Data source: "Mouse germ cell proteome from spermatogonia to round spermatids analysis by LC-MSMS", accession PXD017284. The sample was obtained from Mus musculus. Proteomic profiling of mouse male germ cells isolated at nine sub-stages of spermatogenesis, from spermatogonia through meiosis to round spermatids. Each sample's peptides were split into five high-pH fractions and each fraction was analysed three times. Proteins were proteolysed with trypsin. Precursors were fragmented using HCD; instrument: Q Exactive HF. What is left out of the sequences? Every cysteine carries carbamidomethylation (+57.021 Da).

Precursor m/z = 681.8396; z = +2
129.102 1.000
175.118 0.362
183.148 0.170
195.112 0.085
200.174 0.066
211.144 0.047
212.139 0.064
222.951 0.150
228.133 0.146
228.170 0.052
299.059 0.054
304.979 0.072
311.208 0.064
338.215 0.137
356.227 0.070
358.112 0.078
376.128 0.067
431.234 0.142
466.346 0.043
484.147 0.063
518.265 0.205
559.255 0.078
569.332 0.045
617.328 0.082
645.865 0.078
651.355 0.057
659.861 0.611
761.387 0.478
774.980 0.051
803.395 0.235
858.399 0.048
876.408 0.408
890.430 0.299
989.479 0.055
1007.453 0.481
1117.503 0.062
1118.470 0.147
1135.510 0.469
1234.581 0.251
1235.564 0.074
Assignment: KVQMDGSVSGAQR
How sure: high, 99%
Modified residues: none
Molecular formula: C54H95N19O20S
Calculated mass: 1361.6721 Da
Mass error: -5.5 ppm
Fragment matches:
175.118 → y1
200.174 → a2
211.144 → b2-NH3
228.133 → int. VQ
228.170 → b2
338.215 → b3-H2O
356.227 → b3
431.234 → y4
518.265 → y5
559.255 → y11-H2O++
617.328 → y6
761.387 → y8
858.399 → y9-H2O
876.408 → y9
1007.453 → y10
1117.503 → y11-H2O
1135.510 → y11
1234.581 → y12